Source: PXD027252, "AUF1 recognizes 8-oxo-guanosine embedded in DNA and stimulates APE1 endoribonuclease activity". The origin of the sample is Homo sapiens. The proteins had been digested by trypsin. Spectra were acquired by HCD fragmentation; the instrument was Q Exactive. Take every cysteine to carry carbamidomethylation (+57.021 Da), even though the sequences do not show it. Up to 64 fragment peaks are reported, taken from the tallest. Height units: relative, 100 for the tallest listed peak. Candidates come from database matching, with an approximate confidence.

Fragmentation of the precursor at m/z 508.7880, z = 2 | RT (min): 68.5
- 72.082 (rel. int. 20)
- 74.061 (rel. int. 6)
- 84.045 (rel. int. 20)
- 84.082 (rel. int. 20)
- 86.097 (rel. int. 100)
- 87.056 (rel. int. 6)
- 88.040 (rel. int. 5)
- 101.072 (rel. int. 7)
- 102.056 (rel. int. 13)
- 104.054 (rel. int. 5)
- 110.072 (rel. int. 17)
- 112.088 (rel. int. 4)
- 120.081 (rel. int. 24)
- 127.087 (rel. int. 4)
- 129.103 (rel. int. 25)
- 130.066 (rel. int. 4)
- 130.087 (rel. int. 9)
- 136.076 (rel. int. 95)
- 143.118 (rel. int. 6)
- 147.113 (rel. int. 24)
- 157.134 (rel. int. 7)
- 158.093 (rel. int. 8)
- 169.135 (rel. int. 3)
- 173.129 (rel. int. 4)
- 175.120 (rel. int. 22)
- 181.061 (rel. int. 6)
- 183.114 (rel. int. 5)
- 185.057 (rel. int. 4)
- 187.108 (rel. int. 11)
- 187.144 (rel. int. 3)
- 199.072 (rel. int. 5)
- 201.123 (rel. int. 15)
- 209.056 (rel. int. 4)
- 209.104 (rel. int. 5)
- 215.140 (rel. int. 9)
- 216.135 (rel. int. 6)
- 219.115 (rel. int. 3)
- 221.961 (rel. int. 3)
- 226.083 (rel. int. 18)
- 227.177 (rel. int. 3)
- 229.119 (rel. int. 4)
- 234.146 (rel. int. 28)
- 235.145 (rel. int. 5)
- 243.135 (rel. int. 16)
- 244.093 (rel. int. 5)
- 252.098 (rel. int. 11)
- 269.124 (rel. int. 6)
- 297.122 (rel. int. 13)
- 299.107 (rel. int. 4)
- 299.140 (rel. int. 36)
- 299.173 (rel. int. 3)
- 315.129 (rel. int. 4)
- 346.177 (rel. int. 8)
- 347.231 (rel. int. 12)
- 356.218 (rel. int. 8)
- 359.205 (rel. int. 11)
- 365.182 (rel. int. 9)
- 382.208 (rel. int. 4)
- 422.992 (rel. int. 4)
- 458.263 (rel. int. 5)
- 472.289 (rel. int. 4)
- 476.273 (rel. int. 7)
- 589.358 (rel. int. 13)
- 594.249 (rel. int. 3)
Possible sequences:
1) ENALLELSK (0.99)
PTMs: none
Chemical formula: C44H77N11O16
Cleavages seen: 7 of 8
From protein: CCR4-NOT transcription complex subunit 9 (CNOT9, Q92600)
Residues: 36-44
Precursor neutral mass: 1015.561 Da
Marked peaks: Imm-L/I (86.097), y(2) (234.146), y(1)-H2O (129.103), y(1) (147.113), Imm-E-H2O (84.045), Imm-K-NH3 (84.082), b(2)-H2O (226.083), b(3)-H2O (297.122), a(1) (102.056), y(5) (589.358), y(3) (347.231), y(1)-NH3 (130.087), internal LLE (356.218), y(4) (476.273), Imm-N (87.056), y(2)-H2O (216.135), b(2) (244.093), y(4)-H2O (458.263), b(3) (315.129), internal NAL (299.173)